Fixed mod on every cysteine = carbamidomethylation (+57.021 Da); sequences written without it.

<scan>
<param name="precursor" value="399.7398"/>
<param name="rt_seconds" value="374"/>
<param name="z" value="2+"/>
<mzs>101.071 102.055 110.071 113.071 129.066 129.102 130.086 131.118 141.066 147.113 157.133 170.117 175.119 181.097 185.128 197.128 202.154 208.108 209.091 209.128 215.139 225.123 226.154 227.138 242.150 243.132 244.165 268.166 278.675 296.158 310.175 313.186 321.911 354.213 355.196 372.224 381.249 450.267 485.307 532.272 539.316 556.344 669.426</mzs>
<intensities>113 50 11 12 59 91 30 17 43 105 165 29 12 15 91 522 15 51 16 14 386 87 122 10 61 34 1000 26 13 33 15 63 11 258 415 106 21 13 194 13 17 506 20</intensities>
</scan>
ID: ELALQPK
Match probability: 99%
Other candidates: none
Mods: none
Formula: C36H63N9O11
Share of listed intensity explained: 81%
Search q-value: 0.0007
Ions assigned:
101.071 imm Q
102.055 a1
129.102 y1-H2O
130.086 y1-NH3
147.113 y1
157.133 internal LA-CO
185.128 internal LA
215.139 a2
225.123 b2-H2O
226.154 y2-H2O
227.138 y2-NH3
242.150 internal LQ
243.132 b2
244.165 y2
278.675 y5²⁺
296.158 b3-H2O
313.186 internal ALQ
354.213 y3-H2O
355.196 y3-NH3
372.224 y3
485.307 y4
539.316 y5-NH3
556.344 y5
669.426 y6

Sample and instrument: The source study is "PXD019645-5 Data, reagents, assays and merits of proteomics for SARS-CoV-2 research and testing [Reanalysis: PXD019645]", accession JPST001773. Cleaved with trypsin. The mass spectrometer was Orbitrap Fusion Lumos.